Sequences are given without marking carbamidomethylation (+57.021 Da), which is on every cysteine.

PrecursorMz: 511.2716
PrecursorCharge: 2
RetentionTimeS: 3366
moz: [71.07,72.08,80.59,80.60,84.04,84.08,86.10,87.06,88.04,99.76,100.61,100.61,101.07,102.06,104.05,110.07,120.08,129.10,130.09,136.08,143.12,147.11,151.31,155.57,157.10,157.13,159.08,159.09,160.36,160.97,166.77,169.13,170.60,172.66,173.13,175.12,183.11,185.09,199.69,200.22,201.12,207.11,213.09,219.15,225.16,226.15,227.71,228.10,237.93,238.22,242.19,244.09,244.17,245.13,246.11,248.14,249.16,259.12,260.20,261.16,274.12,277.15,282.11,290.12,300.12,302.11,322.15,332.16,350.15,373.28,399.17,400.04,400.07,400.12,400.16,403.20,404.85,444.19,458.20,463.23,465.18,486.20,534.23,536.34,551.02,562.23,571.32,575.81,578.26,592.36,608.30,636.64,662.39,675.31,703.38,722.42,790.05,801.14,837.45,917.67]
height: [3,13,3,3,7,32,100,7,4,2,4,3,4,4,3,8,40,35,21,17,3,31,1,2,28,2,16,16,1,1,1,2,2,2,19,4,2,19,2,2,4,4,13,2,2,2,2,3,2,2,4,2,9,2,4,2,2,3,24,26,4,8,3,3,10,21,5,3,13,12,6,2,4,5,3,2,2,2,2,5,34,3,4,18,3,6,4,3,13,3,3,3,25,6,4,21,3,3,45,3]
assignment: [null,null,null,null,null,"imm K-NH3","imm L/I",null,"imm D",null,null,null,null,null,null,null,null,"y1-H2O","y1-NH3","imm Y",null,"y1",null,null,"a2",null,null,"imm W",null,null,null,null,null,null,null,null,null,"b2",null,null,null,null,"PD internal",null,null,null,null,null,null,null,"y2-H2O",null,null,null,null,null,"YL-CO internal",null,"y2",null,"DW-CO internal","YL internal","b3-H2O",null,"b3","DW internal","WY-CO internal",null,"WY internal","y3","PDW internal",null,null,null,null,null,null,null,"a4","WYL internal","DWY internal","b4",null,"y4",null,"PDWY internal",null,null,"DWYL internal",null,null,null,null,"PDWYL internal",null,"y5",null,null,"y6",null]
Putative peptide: SPDWYLLK
Confidence: secure, 99%
Mods: none; Elemental formula: C50H72N10O13; Monoisotopic mass: 1020.5280 Da; Matched intensity: 64%; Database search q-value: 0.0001; Source protein: DUF2013 domain-containing protein (A0A3Q0KL88); Position in protein: 202-209; Species: Schistosoma mansoni; Measured neutral mass: 1020.529 Da

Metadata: Organism of origin: Schistosoma mansoni. Sample conditions: material: esophageal fragment; time: adult, 45 days after mouse infection. The protease used was trypsin.